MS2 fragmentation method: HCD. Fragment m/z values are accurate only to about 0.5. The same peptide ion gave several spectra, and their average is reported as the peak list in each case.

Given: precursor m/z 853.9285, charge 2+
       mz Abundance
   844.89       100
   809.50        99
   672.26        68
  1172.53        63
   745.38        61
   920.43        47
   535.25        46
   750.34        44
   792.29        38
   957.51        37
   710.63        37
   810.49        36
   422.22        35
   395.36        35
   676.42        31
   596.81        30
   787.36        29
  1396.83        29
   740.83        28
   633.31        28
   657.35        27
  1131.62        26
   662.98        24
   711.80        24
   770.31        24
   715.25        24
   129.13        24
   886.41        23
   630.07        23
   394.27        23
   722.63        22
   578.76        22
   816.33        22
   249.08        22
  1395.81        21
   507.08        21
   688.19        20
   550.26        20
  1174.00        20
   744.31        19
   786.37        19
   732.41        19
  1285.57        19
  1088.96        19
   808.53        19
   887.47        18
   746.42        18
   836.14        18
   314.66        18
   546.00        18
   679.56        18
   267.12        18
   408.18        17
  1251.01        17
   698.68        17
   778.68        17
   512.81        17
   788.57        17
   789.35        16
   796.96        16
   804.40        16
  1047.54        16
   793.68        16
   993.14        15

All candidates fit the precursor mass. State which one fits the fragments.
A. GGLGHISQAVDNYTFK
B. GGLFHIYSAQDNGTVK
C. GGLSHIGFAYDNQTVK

Answer: A
Ion matches (b and y): 14 for A, 4 for B and 2 for C.

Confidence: firm, 99%
Peak identities: 129.13 y1-H2O; 267.12 b4-H2O; 394.27 a5; 395.36 y3; 422.22 b5; 535.25 b6; 672.26 y5; 732.41 b8-H2O; 750.34 b8; 770.31 y6-NH3; 787.36 y6; 796.96 y14++; 804.40 b9-NH3; 844.89 p-H2O++; 886.41 y7; 920.43 b10; 957.51 y8; 1131.62 b12-H2O; 1172.53 y10; 1285.57 y11